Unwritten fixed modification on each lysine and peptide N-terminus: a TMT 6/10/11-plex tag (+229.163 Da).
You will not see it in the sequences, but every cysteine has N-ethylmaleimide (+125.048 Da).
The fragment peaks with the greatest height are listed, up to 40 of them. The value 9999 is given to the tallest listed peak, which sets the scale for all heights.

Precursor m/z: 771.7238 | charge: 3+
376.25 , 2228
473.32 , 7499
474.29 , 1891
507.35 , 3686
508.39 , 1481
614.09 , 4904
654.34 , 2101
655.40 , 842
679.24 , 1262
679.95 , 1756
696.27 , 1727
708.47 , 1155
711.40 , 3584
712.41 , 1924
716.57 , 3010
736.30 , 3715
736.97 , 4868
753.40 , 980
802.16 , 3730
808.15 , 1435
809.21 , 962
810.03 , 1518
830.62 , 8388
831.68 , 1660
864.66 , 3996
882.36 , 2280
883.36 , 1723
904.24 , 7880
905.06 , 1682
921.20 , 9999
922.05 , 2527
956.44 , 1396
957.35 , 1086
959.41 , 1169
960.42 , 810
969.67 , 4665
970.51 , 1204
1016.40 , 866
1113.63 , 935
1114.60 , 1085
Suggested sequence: VADECIQIMGGMGFMK
Probability correct: 90%
PTMs: only the fixed ones; Elemental formula: C95[13C]8H167N21[15N]2O28S4; Explained intensity: 50%; Backbone bonds with an ion: 8 of 15; Precursor neutral mass: 2312.150 Da; Residues whose order the peaks leave open: V1-Q7
Assigned peaks: 376.25 [y1] | 507.35 [y2] | 654.34 [y3] | 711.40 [y4] | 956.44 [y7] | 1113.63 [b7] | 614.09 [b8^2+] | 679.24 [b9^2+] | 736.30 [b11^2+] | 802.16 [b12^2+] | 830.62 [b13^2+] | 904.24 [b14^2+] | 969.67 [b15^2+] | 882.36 [y6-NH3] | 508.39 [y2 iso1] | 655.40 [y3 iso1] | 712.41 [y4 iso1]

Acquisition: The sample was sourced from Mus musculus. Proteolysis was carried out with trypsin. Fragmentation by CID; spectra measured on LTQ Orbitrap Velos. The fragment scans are low resolution (about ±0.5 m/z).